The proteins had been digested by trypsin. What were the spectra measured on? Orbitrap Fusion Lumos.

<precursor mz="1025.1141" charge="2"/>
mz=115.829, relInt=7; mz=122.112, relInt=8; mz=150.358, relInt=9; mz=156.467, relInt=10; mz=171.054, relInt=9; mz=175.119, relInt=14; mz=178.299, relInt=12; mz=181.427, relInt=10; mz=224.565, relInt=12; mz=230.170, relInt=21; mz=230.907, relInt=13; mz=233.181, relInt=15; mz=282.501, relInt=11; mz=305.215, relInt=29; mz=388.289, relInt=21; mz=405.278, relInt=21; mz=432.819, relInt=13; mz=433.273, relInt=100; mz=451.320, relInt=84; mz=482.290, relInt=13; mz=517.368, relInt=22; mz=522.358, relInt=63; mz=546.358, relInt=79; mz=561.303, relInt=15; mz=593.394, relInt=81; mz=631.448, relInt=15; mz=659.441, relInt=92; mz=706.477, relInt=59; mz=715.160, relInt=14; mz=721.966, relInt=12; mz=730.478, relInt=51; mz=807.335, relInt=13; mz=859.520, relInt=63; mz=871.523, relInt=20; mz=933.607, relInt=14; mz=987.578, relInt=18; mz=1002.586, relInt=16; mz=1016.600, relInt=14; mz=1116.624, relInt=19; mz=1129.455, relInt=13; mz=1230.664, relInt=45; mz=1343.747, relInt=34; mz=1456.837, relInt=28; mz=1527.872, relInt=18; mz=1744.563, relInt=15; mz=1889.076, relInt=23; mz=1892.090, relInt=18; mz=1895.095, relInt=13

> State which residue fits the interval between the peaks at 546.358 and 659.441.
Difference 113.083, in line with leucine or isoleucine (L/I) (residue mass 113.084).

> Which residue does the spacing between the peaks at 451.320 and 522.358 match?
Between the peaks lies a gap of 71.038, matching alanine (A), for which the residue mass is 71.037.

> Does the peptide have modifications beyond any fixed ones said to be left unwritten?
Yes. Modification(s): a TMTpro tag on the N-terminus and a TMTpro tag on K13.

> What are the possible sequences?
{"(tmtpro)-QLLAEQENIIAAK(tmtpro)": "very strong, 99%"}

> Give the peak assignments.
- 305.22: whole tag
- 405.28: a1
- 433.27: b1
- 451.32: y1
- 522.36: y2
- 546.36: b2
- 593.39: y3
- 631.45: a3
- 659.44: b3
- 706.48: y4
- 730.48: b4
- 859.52: b5
- 933.61: y6
- 987.58: b6
- 1016.60: precursor-NH3++
- 1116.62: b7
- 1230.66: b8
- 1343.75: b9
- 1456.84: b10
- 1527.87: b11